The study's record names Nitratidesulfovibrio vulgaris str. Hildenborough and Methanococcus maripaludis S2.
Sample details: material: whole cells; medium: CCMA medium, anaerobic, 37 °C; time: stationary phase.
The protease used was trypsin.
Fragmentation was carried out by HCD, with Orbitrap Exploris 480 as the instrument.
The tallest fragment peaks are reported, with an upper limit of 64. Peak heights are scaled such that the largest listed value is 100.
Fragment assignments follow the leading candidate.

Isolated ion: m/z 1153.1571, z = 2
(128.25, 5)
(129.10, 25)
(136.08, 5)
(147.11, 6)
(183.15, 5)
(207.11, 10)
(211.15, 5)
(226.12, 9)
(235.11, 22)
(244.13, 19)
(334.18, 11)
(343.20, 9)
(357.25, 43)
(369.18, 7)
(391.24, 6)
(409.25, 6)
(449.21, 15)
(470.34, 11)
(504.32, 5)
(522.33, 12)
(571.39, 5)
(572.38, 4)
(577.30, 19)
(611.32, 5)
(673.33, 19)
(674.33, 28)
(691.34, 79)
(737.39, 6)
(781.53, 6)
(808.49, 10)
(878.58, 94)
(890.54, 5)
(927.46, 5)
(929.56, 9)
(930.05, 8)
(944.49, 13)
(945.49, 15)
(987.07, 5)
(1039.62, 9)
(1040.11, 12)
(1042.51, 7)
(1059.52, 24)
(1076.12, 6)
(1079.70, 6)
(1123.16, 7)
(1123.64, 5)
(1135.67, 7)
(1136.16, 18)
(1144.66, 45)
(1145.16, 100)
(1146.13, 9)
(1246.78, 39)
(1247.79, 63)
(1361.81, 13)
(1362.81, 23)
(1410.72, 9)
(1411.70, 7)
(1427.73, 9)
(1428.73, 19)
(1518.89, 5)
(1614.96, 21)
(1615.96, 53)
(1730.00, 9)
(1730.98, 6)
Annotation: y1 147.11, y3 357.25, y4 470.34, y5 571.39, y7 781.53, y8 878.58, y12 1246.78, y13 1361.81, y16 1614.96, b2 235.11, b3 334.18, b4 449.21, b5 577.30, b6 691.34, b9 944.49, b10 1059.52, b14 1427.73, y1-H2O 129.10, b6-H2O 673.33, b6-NH3 674.33, b9-NH3 927.46, a2 207.11, int(IP-CO) 183.15, int(IP) 211.15, int(DK) 244.13, int(VDK) 343.20, int(PGVD) 369.18, int(PPLT) 409.25, int(PPLTL) 522.33, imm(Y) 136.08, b9 iso1 945.49
Proposed sequence: AYVDKNPGVDPASIPPLTLPLK
Confidence in the match: high
Modifications: none; Elemental formula: C107H173N25O31; Precursor mass error: +11.6 ppm; Share of listed intensity explained: 54%; Cleavages seen: 13 of 21; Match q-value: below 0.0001; From protein: Uncharacterized protein (DVU_0501, Q72ER8); Species: Nitratidesulfovibrio vulgaris; Measured neutral mass: 2304.300 Da